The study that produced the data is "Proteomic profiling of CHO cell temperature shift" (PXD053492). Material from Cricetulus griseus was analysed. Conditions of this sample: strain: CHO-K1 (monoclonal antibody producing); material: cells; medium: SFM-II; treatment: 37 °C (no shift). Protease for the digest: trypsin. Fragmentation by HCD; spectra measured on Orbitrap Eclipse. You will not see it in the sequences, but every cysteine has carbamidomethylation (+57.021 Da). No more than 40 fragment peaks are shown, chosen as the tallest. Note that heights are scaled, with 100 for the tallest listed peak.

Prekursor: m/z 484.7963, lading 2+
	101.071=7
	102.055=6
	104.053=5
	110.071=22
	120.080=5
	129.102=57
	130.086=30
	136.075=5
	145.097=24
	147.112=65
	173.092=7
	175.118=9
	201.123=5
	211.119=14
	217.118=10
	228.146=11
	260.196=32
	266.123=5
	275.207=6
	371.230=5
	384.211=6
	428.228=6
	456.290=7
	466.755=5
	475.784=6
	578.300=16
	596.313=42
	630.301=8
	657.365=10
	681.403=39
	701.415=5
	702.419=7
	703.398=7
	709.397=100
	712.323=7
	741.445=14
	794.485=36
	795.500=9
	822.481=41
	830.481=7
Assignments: [(129.102, "y1-H2O"), (130.086, "y1-NH3"), (147.112, "y1"), (201.123, "int(SI)"), (211.119, "b2-NH3"), (228.146, "b2"), (260.196, "y2"), (371.230, "y7²⁺"), (578.300, "b6-H2O"), (596.313, "b6"), (681.403, "a7"), (709.397, "b7"), (741.445, "y7"), (794.485, "a8"), (822.481, "b8")]
Possible identities: {"ARPSPSIIK": "99%"}
Modifications: none | Share of listed intensity explained: 72% | Protein match: Heterochromatin protein 1-binding protein 3 (Hp1bp3, G3I486) | Location: 517-525 | Precursor neutral mass: 967.578 Da | Residues the ladder does not order: A1-R2, P3-S6